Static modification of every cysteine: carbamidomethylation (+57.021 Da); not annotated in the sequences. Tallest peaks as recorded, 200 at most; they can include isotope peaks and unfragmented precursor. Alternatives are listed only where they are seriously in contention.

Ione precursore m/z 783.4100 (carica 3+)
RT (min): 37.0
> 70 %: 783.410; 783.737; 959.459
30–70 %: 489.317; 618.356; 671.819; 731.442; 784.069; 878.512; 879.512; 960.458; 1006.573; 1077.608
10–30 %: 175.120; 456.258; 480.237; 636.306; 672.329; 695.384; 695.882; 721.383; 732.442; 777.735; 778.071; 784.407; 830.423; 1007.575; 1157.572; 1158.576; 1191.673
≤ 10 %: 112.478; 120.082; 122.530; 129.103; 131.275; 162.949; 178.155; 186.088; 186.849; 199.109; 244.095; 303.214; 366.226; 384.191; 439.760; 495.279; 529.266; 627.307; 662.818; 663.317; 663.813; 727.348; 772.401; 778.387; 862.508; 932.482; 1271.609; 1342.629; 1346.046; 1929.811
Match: GELRPYNEPTNAQFLESVKR
Probability correct: 0.99
PTMs: none | Chemical formula: C103H162N30O33 | Precursor error: +6.9 ppm | Measured neutral mass: 2347.208 Da
Explained peaks:
120.082: imm(F)
175.120: y1
186.088: internal NA
199.109: internal PT
244.095: internal NE
303.214: y2
366.226: y6++
384.191: internal PTNA
439.760: y7++
456.258: b4
480.237: b8++
489.317: y4
495.279: y8-NH3++
618.356: y5
627.307: b11-H2O++
636.306: b11++
662.818: b12-H2O++
663.317: b12-H2O++ iso1
663.813: b12-H2O++ iso2
671.819: b12++
695.384: y12++
695.882: y12++ iso1
721.383: y18+++
727.348: b13-NH3++
731.442: y6
732.442: y6 iso1
777.735: precursor-NH3+++
778.071: precursor-NH3+++ iso1
783.410: precursor+++
830.423: b7
878.512: y7
879.512: y7 iso1
959.459: b8
960.458: b8 iso1
1006.573: y8
1007.575: y8 iso1
1077.608: y9
1157.572: b10
1158.576: b10 iso1
1271.609: b11
1342.629: b12

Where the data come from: The sample material stems from Homo sapiens. Fragmentation used: HCD.